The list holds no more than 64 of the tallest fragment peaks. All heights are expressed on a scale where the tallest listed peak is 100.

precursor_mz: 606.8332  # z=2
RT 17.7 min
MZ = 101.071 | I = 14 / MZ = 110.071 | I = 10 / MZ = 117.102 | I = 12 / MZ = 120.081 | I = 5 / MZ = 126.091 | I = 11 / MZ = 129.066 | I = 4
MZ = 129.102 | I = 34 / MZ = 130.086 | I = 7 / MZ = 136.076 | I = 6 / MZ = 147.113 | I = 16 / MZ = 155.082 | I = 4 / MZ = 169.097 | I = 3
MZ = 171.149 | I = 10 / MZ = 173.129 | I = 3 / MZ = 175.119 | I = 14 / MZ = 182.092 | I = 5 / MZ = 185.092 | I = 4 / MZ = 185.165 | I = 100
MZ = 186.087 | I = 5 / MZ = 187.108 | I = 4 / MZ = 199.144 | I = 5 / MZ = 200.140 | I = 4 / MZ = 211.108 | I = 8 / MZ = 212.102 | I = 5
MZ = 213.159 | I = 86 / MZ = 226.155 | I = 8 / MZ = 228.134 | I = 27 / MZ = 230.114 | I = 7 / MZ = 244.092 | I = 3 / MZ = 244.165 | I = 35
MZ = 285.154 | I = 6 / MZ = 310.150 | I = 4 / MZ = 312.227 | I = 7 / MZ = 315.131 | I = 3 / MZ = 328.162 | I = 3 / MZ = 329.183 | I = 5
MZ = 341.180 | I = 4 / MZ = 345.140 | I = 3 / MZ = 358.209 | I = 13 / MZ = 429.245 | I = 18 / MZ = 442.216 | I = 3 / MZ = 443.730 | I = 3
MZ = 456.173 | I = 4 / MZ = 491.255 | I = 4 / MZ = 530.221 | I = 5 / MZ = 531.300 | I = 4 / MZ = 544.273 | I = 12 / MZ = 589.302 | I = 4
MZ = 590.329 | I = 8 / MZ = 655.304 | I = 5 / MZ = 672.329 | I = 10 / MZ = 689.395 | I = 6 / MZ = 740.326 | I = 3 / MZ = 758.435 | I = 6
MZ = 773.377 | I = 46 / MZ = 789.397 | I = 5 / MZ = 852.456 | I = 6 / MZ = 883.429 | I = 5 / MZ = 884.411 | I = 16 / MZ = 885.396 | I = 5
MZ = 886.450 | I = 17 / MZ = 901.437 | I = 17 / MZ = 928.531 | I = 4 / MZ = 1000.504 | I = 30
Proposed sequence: LVVQTQDANPK (prob. 0.99)
Modifications: none | Chemical formula: C52H89N15O18 | Calculated mass: 1211.6510 Da | Precursor mass error: +0.7 ppm | Share of listed intensity explained: 75% | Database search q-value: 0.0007 | Neutral mass: 1211.652 Da | Residues whose order the peaks leave open: L1-V2
Fragment ions: 147.113 = y(1), 244.165 = y(2), 358.209 = y(3), 429.245 = y(4), 544.273 = y(5), 672.329 = y(6), 773.377 = y(7), 901.437 = y(8), 1000.504 = y(9), 213.159 = b(2), 312.227 = b(3), 129.102 = y(1)-H2O, 130.086 = y(1)-NH3, 226.155 = y(2)-H2O, 341.180 = y(3)-NH3, 655.304 = y(6)-NH3, 883.429 = y(8)-H2O, 884.411 = y(8)-NH3, 442.216 = y(8)-H2O^2+, 185.165 = a(2), 171.149 = internal VV-CO, 186.087 = internal AN, 199.144 = internal VV, 200.140 = internal VQ-CO, 212.102 = internal NP, 228.134 = internal VQ, 230.114 = internal QT, 244.092 = internal QD, 315.131 = internal QDA, 329.183 = internal VQT, 345.140 = internal TQD, 101.071 = imm Q

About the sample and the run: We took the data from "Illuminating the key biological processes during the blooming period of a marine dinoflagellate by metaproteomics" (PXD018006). Derived from Prorocentrum donghaiense. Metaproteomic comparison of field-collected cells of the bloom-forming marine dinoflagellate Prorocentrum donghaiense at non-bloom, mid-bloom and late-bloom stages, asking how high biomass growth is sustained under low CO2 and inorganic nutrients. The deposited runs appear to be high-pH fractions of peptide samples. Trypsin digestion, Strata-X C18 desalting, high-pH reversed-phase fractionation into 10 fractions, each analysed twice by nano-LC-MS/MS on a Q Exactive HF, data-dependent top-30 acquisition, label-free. The sample: material: cells (field phytoplankton); setting: coastal sea, dinoflagellate bloom area; extract: tryptic peptides, high-pH reversed-phase fraction. Peptides were produced with trypsin as the protease. Mass spectrometer: Q Exactive HF. Fragmentation method: HCD.